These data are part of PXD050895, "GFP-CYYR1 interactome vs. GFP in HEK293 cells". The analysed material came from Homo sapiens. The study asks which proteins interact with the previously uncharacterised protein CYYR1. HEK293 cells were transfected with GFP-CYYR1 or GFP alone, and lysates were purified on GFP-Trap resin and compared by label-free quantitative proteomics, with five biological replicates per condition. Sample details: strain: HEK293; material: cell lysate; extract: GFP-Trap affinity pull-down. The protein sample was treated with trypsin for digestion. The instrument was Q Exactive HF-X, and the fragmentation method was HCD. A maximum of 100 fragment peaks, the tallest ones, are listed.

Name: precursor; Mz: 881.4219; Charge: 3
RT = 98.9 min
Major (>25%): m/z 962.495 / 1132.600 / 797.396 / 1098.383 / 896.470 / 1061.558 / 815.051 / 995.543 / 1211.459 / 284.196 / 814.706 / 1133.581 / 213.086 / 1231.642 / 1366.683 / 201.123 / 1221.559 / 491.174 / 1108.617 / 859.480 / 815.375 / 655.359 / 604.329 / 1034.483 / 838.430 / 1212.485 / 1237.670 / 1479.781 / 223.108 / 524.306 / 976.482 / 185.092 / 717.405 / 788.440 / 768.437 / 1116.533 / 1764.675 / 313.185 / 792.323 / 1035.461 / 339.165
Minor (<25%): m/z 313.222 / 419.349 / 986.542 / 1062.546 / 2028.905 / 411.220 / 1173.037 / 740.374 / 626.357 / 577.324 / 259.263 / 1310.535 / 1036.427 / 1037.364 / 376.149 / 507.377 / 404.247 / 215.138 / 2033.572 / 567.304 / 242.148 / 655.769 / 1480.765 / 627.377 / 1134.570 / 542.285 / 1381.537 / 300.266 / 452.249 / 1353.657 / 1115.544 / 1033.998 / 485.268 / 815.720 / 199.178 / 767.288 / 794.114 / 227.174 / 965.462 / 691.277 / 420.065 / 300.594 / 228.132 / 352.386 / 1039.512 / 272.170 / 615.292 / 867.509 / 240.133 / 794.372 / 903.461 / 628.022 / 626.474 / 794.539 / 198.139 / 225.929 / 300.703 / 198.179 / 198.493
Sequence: SIPDYDFESDEIVAVCAAIAEKEK - 99%
Chemical formula: C116H180N26O42S | Matched intensity: 27% | Protein match: Tetratricopeptide repeat protein 33 (TTC33, Q6PID6) | Species: Homo sapiens | Residues the ladder does not order: S1-I2, F7-E8, S9-I12, A20-E21, K22-K24
Assigned peaks: b2 = 201.123; int. PDY = 376.149; y3 = 404.247; int. PDYD = 491.174; y5 = 604.329; b6 = 691.277; y6 = 717.405; int. PDYDFE = 767.288; y7 = 788.440; y16 2+ = 838.430; y8 = 859.480; y9 = 962.495; y18 2+ = 976.482; y19 2+ = 1033.998; b9-H2O = 1036.427; y10 = 1061.558; y20 2+ = 1115.544; y11 = 1132.600; y21 2+ = 1173.037; y22 2+ = 1221.559; y12 = 1231.642
Probably mixed in: VAIIEELVVGYETSLK (2+, m/z 882.00): b3 = 284.196; b6 = 655.359; y6 = 740.374; y7 = 797.396; b8 = 867.509; y8 = 896.470; y10 = 1108.617; y13 = 1479.781